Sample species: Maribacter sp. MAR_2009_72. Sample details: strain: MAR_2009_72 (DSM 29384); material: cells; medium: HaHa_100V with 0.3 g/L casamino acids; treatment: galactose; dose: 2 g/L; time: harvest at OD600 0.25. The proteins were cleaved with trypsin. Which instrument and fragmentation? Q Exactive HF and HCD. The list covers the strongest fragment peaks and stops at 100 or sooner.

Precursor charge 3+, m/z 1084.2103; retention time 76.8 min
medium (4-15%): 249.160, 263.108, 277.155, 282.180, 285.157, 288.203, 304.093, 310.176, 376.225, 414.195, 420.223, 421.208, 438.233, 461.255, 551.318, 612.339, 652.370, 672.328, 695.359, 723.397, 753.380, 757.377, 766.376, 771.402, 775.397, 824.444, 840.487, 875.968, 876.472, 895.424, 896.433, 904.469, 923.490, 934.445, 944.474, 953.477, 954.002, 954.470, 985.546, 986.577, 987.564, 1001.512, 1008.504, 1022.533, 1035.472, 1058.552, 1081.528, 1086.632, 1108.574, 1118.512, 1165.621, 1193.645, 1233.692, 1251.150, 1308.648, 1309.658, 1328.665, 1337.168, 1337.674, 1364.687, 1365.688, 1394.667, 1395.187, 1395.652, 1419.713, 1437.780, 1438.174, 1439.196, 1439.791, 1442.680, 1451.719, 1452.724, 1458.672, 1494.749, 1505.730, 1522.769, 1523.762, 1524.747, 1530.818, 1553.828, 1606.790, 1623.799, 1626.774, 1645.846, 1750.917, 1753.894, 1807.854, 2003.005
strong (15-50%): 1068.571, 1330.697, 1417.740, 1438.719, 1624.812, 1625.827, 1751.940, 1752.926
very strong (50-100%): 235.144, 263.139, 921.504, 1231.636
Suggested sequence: VYLSDGN[+0.9840]GDITINNKDLSVYFPTATLQYK
Confidence in the match: 0.90
Modifications: deamidation on N7 | Theoretical neutral mass: 3249.6081 Da | Matched intensity: 54% | Protein: Small ribosomal subunit protein uS9 (rpsI, A0A1H4MR61) | Protein positions: 17-45 | Stretches of unproven order: V1-Y2, G8-I10, T11-I12, N13-K15, Y28-K29
Labelled peaks: 235.144 (a2), 249.160 (int YL-CO), 263.139 (b2), 277.155 (int YL), 310.176 (y2), 376.225 (b3), 420.223 (y3-H2O), 421.208 (y3-NH3), 438.233 (y3), 461.255 (y8²⁺), 551.318 (y4), 612.339 (int PTATLQ), 652.370 (y5), 723.397 (y6), 824.444 (y7), 904.469 (y8-NH3), 921.504 (y8), 1001.512 (y17²⁺), 1035.472 (b10), 1068.571 (y9), 1108.574 (y19²⁺), 1118.512 (b11-H2O), 1231.636 (y10), 1251.150 (y22²⁺), 1308.648 (y23²⁺), 1328.665 (y24-NH3²⁺), 1330.697 (y11), 1337.168 (y24²⁺), 1337.674 (y24²⁺ M+1), 1394.667 (y25²⁺), 1417.740 (y12), 1494.749 (y27²⁺), 1530.818 (y13), 1645.846 (y14)